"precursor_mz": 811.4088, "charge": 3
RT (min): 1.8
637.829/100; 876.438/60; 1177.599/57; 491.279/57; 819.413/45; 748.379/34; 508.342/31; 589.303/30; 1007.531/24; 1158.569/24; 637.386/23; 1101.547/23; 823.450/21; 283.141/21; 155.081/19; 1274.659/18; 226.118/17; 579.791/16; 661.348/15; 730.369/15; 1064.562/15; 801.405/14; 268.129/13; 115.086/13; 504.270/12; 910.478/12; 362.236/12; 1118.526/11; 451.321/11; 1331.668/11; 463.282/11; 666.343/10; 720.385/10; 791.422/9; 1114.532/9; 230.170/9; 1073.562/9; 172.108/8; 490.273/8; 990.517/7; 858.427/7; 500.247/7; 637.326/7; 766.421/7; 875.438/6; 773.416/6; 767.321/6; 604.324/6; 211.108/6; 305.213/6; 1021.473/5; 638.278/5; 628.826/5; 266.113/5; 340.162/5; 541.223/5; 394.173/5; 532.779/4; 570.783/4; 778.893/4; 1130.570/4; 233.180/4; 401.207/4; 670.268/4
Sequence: [TMTpro]-GEP[Oxidation]GSAGPQGPP[Oxidation]GPSGEEGK[TMTpro]
Conf.: 0.90
Modified residues: a TMTpro tag on the N-terminus, oxidation on P3, oxidation on P12 and a TMTpro tag on K20; Calculated monoisotopic mass: 2431.2112 Da; Error: -2.7 ppm; Matched intensity: 85%; Protein's organism: Homo sapiens
Explained peaks:
637.829	y10 2+
876.438	b7
1177.599	y9
491.279	b2
819.413	b6
748.379	b5
508.342	y2
589.303	y9 2+
1007.531	y7
1158.569	b10
637.386	y3
1101.547	b9
823.450	y5
283.141	internal-GPQ
155.081	internal-GP
1274.659	y10
226.118	internal-PQ
661.348	b4
730.369	y12 2+
1064.562	y8
801.405	b6-H2O
268.129	internal-GPP[Oxidation]
504.270	y7 2+
910.478	y6
362.236	b1
451.321	y1
1331.668	y11
463.282	a2
666.343	y11 2+
720.385	a5
791.422	a6
990.517	y7-NH3
858.427	b7-H2O
766.421	y4
604.324	b3
211.108	internal-PP[Oxidation]
305.213	intact tag
628.826	y10-H2O 2+
340.162	internal-GPQG
541.223	internal-P[Oxidation]GPSGE
532.779	y8 2+
778.893	y13 2+
1130.570	a10

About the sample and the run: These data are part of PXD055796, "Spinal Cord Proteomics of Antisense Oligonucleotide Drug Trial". The sample is from Homo sapiens. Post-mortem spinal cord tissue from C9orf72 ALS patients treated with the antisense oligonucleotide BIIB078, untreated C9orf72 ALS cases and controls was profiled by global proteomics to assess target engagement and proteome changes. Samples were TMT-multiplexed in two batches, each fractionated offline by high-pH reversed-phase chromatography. Conditions of this sample: run type: fraction series; material: spinal cord tissue; extract: high-pH reversed-phase peptide fraction; fraction: 43. Protease for the digest: trypsin. Fragmentation was carried out by HCD, with Orbitrap Astral as the instrument.